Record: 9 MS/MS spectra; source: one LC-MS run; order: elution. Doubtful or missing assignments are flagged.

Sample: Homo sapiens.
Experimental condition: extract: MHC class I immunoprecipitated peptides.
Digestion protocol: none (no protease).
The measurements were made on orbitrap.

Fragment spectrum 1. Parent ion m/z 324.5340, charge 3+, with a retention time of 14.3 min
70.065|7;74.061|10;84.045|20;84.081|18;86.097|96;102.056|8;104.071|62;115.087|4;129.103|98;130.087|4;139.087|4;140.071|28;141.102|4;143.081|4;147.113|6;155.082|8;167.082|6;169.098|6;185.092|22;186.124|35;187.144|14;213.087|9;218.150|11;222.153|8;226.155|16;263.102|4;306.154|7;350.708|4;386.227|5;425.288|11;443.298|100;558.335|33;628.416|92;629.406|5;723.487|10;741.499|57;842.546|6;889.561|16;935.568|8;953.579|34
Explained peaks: 443.298 y4, 129.103 y1-H2O, 86.097 immonium L/I, 628.416 y6, 741.499 y7, 186.124 int. GK, 84.045 immonium E-H2O, 84.081 immonium K-NH3, 226.155 int. KP, 425.288 y4-H2O, 218.150 y2, 74.061 y1(2+), 213.087 b2-H2O, 222.153 y4(2+), 102.056 a1, 70.065 immonium P, 842.546 y8, 147.113 y1, 130.087 y1-NH3
Top hit: ETLGKPKAK
Confidence: 0.99
Mods: none
Precursor neutral mass: 970.580 Da
Order not fixed by the main ion series: G4-K5, P6-K7

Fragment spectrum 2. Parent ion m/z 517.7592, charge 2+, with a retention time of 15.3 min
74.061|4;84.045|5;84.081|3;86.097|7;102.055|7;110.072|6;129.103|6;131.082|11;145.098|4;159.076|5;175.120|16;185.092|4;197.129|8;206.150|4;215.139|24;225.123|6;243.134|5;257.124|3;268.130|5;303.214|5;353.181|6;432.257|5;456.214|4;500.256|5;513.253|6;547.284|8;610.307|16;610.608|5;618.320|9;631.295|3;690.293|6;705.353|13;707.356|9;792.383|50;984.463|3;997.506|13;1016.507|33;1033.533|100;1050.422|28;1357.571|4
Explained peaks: 792.383 y7, 215.139 a2, 175.120 y1, 705.353 y6, 618.320 y5, 547.284 y4, 102.055 a1, 86.097 immonium L/I, 225.123 b2-H2O, 353.181 y6(2+), 243.134 b2, 84.045 immonium E-H2O, 432.257 y3, 303.214 y2, 84.081 immonium K-NH3
Top hit: ELSSADEKR
Confidence: 0.99
Mods: none
Precursor neutral mass: 1033.504 Da
Order not fixed by the main ion series: E1-L2

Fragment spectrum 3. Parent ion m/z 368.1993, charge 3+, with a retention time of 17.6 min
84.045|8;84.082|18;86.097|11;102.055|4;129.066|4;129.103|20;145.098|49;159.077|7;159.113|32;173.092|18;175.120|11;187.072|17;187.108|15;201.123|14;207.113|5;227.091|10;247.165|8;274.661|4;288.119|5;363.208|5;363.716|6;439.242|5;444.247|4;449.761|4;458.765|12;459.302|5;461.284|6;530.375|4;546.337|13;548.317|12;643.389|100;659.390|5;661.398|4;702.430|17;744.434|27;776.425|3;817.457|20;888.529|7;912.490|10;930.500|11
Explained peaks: 643.389 y6, 145.098 a2, 744.434 y7, 84.082 immonium K-NH3, 173.092 b2, 187.072 int. GE, 546.337 y5, 175.120 y1, 930.500 y9, 912.490 y9-H2O, 84.045 immonium E-H2O, 159.077 int. GE-CO, 363.716 y7-H2O(2+), 459.302 y4, 288.119 int. GET, 129.066 int. AG, 102.055 immonium E
Top hit: TAGETPSGVKR
Confidence: 0.99
Mods: none
Precursor neutral mass: 1101.576 Da
Order not fixed by the main ion series: T1-A2, G3-E4, G8-K10

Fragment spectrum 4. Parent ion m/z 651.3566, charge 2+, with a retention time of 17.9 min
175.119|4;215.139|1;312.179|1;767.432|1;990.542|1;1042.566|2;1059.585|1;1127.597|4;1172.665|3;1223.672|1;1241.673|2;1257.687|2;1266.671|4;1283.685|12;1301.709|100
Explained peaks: 1301.709 precursor, 175.119 y1, 1127.597 b9, 1172.665 y9, 1042.566 y8-NH3, 767.432 y6-NH3, 1059.585 y8, 990.542 b8, 312.179 y2, 215.139 a2
Top hit: ELFQSKTRHR
Confidence: 0.90
Mods: none
Precursor neutral mass: 1300.699 Da
Order not fixed by the main ion series: F3-R8

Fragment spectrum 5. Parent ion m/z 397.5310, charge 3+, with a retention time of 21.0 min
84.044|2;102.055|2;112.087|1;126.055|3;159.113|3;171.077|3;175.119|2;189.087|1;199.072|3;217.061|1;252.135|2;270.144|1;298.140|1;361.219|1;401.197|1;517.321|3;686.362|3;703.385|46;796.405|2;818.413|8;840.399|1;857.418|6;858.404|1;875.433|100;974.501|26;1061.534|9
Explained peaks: 875.433 y8, 703.385 y6, 974.501 y9, 1061.534 y10, 818.413 y7, 857.418 y8-H2O, 517.321 y4, 686.362 y6-NH3, 199.072 b2-H2O, 102.055 a1, 175.119 y1, 84.044 immonium E-H2O, 189.087 a2, 361.219 y3, 298.140 b3-H2O, 401.197 y7-NH3(2+), 112.087 immonium R-NH3, 858.404 y8-NH3
Top hit: ESVGDGERVSR
Confidence: 0.99
Mods: none
Precursor neutral mass: 1189.571 Da
Order not fixed by the main ion series: G6-E7, V9-S10

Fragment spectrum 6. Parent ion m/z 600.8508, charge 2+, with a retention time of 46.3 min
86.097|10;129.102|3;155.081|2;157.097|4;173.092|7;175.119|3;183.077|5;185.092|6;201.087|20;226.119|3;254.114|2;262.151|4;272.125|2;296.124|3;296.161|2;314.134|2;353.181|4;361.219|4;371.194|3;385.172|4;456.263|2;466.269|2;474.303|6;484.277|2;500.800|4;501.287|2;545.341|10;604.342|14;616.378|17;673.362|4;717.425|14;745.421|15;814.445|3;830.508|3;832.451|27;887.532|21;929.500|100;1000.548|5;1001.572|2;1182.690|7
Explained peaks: 887.532 y9, 201.087 b2, 717.425 y7, 604.342 y6, 86.097 immonium L/I, 173.092 a2, 183.077 b2-H2O, 353.181 b4-H2O, 371.194 b4, 129.102 y1-H2O, 830.508 y8, 296.161 b3-H2O, 484.277 b5, 466.269 b5-H2O
Top hit: EAIGLLGGQKSK
Confidence: 0.90
Mods: none
Precursor neutral mass: 1199.687 Da
Order not fixed by the main ion series: E1-A2, G7-K12
Further peaks fit a co-eluting peptide: EAAPSEAALVSR, 2+, precursor 600.82. Ions: 175.119 y1, 262.151 y2, 272.125 b3, 361.219 y3, 474.303 y4, 545.341 y5, 616.378 y6, 745.421 y7, 832.451 y8, 1000.548 y10

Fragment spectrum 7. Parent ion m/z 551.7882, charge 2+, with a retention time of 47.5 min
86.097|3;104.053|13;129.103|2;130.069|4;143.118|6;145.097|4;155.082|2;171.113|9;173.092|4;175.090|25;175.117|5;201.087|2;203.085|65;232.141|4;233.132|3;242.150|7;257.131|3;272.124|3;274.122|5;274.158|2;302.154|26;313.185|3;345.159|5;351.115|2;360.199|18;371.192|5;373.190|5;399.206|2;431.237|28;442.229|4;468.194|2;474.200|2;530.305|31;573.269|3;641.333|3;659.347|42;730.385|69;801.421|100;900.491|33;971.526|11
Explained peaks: 801.421 y10, 730.385 y9, 203.085 b2, 659.347 y8, 900.491 y11, 302.154 b3, 175.090 a2, 104.053 immonium M, 171.113 int. VA, 242.150 int. VAA, 143.118 int. VA-CO, 373.190 b4, 145.097 int. AT-CO, 173.092 int. AT, 641.333 y8-H2O, 274.158 a3, 155.082 int. AT-H2O
Top hit: AMVAATQGAAAAA-(amid)
Confidence: 0.90
Mods: amidation on the C-terminus
Precursor neutral mass: 1101.562 Da
Order not fixed by the main ion series: A1-M2, T6-A13

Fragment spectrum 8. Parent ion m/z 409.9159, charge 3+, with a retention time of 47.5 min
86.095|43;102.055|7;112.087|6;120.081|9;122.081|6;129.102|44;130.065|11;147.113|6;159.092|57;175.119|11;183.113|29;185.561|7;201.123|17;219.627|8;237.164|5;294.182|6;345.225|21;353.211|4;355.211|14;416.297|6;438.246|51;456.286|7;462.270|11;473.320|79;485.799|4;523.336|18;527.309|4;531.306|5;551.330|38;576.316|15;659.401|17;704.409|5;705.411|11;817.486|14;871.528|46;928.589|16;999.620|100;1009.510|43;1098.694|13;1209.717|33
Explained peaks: 999.620 y8, 473.320 y4, 159.092 immonium W, 438.246 b4-H2O, 129.102 y1-H2O, 86.095 immonium L/I, 551.330 b5-H2O, 201.123 a2, 659.401 y5, 928.589 y7, 1098.694 y9, 219.627 b4-H2O(2+), 456.286 y4-NH3, 102.055 a1, 112.087 immonium R-NH3, 416.297 y3, 147.113 y1, 237.164 y4(2+), 527.309 int. ARLW
Top hit: EVARLWGLRK
Confidence: 0.50
Could also be: EVARLWGIRK 0.50
Precursor neutral mass: 1226.726 Da

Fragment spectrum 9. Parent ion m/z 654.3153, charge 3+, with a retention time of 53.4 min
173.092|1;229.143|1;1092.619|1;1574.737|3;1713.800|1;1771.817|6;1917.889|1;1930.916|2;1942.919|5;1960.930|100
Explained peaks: 1960.930 precursor, 1771.817 b16-NH3, 1574.737 y15, 173.092 y2, 1713.800 b15-H2O
Top hit: (ac)-STRSVSSSSYRRMFGGPG
Confidence: 0.60
Precursor neutral mass: 1959.924 Da